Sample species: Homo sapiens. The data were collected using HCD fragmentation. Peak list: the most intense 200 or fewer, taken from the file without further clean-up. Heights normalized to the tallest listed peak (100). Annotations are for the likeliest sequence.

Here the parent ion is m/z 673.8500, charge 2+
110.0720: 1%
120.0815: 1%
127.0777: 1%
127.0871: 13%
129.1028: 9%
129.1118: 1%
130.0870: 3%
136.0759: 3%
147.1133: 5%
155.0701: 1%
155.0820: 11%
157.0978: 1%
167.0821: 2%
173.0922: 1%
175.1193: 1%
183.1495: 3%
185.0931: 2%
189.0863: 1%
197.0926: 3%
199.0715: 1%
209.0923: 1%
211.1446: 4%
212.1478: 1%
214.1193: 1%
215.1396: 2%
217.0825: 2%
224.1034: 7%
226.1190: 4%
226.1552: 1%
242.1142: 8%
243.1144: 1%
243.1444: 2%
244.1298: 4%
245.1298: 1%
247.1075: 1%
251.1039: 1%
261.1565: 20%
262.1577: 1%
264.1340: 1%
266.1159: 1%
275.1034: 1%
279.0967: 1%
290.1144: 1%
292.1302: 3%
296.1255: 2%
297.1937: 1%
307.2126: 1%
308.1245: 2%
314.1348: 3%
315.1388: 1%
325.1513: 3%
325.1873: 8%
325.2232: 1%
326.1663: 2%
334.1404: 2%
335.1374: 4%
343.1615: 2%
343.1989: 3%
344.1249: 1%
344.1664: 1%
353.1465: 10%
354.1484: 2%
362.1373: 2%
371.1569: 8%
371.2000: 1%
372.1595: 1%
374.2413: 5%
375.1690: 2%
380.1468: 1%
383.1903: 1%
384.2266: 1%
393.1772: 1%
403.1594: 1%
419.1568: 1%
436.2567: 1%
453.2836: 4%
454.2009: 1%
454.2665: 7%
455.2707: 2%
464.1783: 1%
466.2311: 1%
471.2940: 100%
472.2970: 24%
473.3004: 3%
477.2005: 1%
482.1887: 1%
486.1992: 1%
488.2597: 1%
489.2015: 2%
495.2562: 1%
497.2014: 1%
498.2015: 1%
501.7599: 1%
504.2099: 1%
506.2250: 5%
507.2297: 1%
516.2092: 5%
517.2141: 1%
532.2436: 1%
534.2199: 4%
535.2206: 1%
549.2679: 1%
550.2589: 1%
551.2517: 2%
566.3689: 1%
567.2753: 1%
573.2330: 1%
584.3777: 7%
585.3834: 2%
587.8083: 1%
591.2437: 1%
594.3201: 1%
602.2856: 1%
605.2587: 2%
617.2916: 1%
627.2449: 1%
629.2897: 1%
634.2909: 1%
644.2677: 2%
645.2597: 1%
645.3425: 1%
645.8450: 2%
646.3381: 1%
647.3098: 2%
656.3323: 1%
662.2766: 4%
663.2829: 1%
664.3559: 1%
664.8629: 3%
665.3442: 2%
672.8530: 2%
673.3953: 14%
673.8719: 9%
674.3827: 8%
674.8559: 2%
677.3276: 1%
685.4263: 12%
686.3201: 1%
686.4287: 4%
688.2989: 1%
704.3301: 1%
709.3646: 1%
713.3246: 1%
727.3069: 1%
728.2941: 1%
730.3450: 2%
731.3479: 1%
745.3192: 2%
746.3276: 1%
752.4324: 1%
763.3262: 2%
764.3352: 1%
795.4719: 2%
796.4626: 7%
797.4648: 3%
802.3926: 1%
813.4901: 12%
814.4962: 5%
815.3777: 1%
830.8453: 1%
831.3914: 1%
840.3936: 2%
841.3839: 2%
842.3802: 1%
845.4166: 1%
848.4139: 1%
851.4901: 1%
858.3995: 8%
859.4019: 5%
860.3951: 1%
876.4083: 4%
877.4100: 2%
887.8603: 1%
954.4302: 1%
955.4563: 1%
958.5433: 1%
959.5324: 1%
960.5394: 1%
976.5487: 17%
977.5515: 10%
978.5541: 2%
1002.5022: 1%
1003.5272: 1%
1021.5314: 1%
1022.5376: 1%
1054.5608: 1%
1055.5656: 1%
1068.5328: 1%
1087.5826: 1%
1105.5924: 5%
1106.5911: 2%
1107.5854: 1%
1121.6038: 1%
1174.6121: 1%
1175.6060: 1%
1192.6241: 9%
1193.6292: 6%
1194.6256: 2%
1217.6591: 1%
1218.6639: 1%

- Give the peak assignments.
  147.1133 → y_1 +K
261.1565 → y_2 +N
374.2413 → y_3 +L
471.2940 → y_4 +P
584.3777 → y_5 +I
685.4263 → y_6 +T
813.4901 → y_7 +Q
976.5487 → y_8 +Y
1105.5924 → y_9 +E
1192.6241 → y_10 +S
645.3425 → y_11^2 +P
155.0820 → b_2 +GP
242.1142 → b_3 +S
371.1569 → b_4 +E
534.2199 → b_5 +Y
662.2766 → b_6 +Q
763.3262 → b_7 +T
876.4083 → b_8 +I
129.1028 → y_1-18
130.0870 → y_1-17
243.1444 → y_2-18
244.1298 → y_2-17
453.2836 → y_4-18
454.2665 → y_4-17
795.4719 → y_7-18
796.4626 → y_7-17
958.5433 → y_8-18
1087.5826 → y_9-18
1174.6121 → y_10-18
1175.6060 → y_10-17
587.8083 → y_10-18^2
224.1034 → b_3-18
353.1465 → b_4-18
516.2092 → b_5-18
644.2677 → b_6-18
645.2597 → b_6-17
745.3192 → b_7-18
858.3995 → b_8-18
955.4563 → b_9-18
1068.5328 → b_10-18
127.0871 → a_2
214.1193 → a_3
343.1615 → a_4
506.2250 → a_5
848.4139 → a_8
665.3442 → prec-17^2
157.0978 → int(PS-28)
167.0821 → int(PS-18)
183.1495 → int(IP-28)
185.0931 → int(PS)
189.0863 → int(SE-28)
199.0715 → int(SE-18)
211.1446 → int(IP)
215.1396 → int(TI)
217.0825 → int(SE)
264.1340 → int(YQ-28)
292.1302 → int(YQ)
296.1255 → int(PSE-18)
314.1348 → int(PSE)
325.1873 → int(PLN)
343.1989 → int(QTI)
362.1373 → int(SEY-18)
375.1690 → int(YQT-18)
380.1468 → int(SEY)
393.1772 → int(YQT)
477.2005 → int(PSEY)
605.2587 → int(PSEYQ)
136.0759 → immonium Y
212.1478 → int(IP) 13C
262.1577 → y_2 13C
315.1388 → int(PSE) 13C
344.1664 → a_4 13C
354.1484 → b_4-18 13C
372.1595 → b_4 13C
455.2707 → y_4-17 13C
472.2970 → y_4 13C
473.3004 → y_4 13C2
507.2297 → a_5 13C
517.2141 → b_5-18 13C
535.2206 → b_5 13C
585.3834 → y_5 13C
645.8450 → y_11^2 13C
663.2829 → b_6 13C
686.4287 → y_6 13C
746.3276 → b_7-18 13C
764.3352 → b_7 13C
797.4648 → y_7-17 13C
814.4962 → y_7 13C
859.4019 → b_8-18 13C
877.4100 → b_8 13C
977.5515 → y_8 13C
978.5541 → y_8 13C2
1106.5911 → y_9 13C
1107.5854 → y_9 13C2
1193.6292 → y_10 13C
1194.6256 → y_10 13C2

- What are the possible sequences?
  GPSEYQTIPLNK 99%

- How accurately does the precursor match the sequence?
  The error is -1.7 ppm, given a calculated m/z of 673.8512.